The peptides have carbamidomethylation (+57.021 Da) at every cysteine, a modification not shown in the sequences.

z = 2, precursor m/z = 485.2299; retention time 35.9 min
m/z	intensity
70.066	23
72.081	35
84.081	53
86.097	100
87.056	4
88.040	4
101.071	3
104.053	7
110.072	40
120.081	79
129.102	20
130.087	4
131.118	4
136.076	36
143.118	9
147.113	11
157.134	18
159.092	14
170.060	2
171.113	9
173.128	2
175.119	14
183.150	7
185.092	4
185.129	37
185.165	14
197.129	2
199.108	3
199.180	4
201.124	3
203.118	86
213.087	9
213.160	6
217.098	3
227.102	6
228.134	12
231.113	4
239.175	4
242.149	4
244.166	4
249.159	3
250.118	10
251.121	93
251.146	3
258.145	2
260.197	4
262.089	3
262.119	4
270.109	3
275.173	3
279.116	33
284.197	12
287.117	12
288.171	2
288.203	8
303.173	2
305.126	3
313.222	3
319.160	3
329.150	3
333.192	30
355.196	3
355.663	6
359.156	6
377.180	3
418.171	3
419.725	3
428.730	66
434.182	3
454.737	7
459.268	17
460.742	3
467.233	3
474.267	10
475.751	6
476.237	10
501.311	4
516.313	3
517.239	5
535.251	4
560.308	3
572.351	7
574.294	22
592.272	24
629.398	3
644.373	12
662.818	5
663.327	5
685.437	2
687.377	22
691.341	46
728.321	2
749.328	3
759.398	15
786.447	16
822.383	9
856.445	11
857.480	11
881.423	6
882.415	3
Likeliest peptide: FMVGSDWK (confidence 0.99)
Formula: C45H64N10O12S; Precursor mass error: +2.7 ppm; Matched intensity: 36%; Bond coverage: 6 of 7; Observed mass: 968.445 Da; Residues whose order the peaks leave open: S5-D6
Identified fragments: 147.113 y1; 333.192 y2; 535.251 y4; 592.272 y5; 691.341 y6; 822.383 y7; 279.116 b2; 129.102 y1-H2O; 130.087 y1-NH3; 517.239 y4-H2O; 251.121 a2; 359.156 internal VGSD; 72.081 immonium V; 84.081 immonium K-NH3; 88.040 immonium D; 104.053 immonium M; 120.081 immonium F; 159.092 immonium W
Likely also present: IAVLDGINR, 2+, precursor 485.79. Ions: 175.119 y1; 185.129 b2; 284.197 b3; 459.268 y4; 574.294 y5; 687.377 y6; 786.447 y7; 857.480 y8

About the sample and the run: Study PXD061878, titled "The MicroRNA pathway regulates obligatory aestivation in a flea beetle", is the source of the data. Origin (species): Psylliodes chrysocephalus. Sample details: material: whole body, adult females (pool of 4). Digestion protease: trypsin. Precursors were fragmented using HCD; instrument: Q Exactive.